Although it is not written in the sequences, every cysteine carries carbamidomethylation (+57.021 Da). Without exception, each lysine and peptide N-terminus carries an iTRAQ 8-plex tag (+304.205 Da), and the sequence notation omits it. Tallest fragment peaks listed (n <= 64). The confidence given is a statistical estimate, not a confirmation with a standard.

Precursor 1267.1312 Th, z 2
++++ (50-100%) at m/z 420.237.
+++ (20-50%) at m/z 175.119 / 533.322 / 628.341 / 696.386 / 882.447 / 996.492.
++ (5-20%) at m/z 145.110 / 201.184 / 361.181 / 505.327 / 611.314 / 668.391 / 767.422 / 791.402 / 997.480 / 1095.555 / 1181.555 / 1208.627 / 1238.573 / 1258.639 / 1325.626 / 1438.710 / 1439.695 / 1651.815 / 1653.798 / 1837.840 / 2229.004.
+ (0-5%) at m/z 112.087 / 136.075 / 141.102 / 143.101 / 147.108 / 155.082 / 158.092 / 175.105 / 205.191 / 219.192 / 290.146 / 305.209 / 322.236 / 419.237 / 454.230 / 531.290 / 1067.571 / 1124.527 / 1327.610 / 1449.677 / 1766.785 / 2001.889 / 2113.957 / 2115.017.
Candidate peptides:
* DLYAN[Deamidated]NVLSGGTTMYPGIADR (confidence 0.99)
PTMs: deamidation on N5 | Molecular formula: C103[13C]7H173N28[15N]O37S | Monoisotopic mass: 2532.2473 Da | Precursor error: +0.2 ppm | Share of listed intensity explained: 83% | Order taken from the database: T12-M14, G17-I18
Ion assignments:
112.087 → R-17 immonium
136.075 → Y immonium
155.082 → int(PG)
158.092 → y1-17
175.119 → y1
290.146 → y2
305.209 → cleaved tag
361.181 → y3
420.237 → b1
454.230 → int(PGIAD)
505.327 → a2
531.290 → y5
533.322 → b2
611.314 → y6-17
628.341 → y6
668.391 → a3
696.386 → b3
767.422 → b4
791.402 → y7
882.447 → b5
996.492 → b6
1067.571 → a7
1095.555 → b7
1124.527 → y10
1181.555 → y11
1208.627 → b8
1238.573 → y12
1258.639 → precursor-17^2
1325.626 → y13
1438.710 → y14
1651.815 → y16
1837.840 → y18

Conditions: Protease: trypsin. Data acquired on Q Exactive.